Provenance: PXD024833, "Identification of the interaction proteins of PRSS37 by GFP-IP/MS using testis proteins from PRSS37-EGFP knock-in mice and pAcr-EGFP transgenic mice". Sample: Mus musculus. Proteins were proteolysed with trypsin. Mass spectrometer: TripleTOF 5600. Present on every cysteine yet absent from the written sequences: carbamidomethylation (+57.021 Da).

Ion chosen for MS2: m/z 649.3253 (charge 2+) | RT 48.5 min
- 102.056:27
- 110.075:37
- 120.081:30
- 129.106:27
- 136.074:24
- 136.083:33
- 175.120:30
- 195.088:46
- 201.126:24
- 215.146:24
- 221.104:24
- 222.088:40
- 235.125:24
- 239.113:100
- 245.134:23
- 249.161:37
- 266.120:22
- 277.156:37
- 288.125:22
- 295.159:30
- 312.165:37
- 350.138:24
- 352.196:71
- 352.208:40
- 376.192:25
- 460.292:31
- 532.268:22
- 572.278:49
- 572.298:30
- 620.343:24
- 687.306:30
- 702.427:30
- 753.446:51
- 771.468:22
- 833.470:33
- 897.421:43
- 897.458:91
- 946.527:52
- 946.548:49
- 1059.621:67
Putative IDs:
- LSEAPLDSFYR - 99%
Formula: C59H88N14O19
Theoretical neutral mass: 1296.6350 Da
Intensity explained: 21%
Taxon: Mus musculus
Neutral mass: 1296.636 Da
Matched peaks:
102.056: immonium E
120.081: immonium F
136.074: immonium Y
175.120: y1
201.126: b2
572.278: y4
687.306: y5
897.458: y7